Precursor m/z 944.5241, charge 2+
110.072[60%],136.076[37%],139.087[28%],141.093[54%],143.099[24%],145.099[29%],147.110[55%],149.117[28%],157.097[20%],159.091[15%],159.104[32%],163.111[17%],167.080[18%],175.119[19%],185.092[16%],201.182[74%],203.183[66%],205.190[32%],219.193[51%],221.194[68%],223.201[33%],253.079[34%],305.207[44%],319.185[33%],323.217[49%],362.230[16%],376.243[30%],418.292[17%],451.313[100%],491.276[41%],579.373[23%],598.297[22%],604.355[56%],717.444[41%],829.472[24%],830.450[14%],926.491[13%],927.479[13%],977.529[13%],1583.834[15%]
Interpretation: [+304.2054]-GEILMEGFGAGAK[+304.2054] - 0.99
PTMs: an iTRAQ 8-plex tag on the N-terminus and an iTRAQ 8-plex tag on K13; Calculated mass: 1887.0385 Da; Precursor mass error: -2.6 ppm; Intensity explained: 21%; Bond coverage: 7 of 12; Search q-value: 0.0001; Protein: Glycine N-methyltransferase (C7M84_018174, A0A423SIC8); Location: 264-276; Taxon: Penaeus vannamei; Neutral mass: 1887.034 Da; Termini: one end was not made by the enzyme
Fragment matches: y1 (451.313) | y3 (579.373) | b1 (362.230) | b2 (491.276) | b3 (604.355) | b4 (717.444) | b6 (977.529)

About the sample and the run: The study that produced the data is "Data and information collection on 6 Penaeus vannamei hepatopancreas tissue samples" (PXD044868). Origin (species): Penaeus vannamei. Sample details: material: hepatopancreas; treatment: white spot syndrome virus infection; time: 12 h post infection. Proteins were cut into peptides with trypsin. Mass spectrometer used: Q Exactive HF.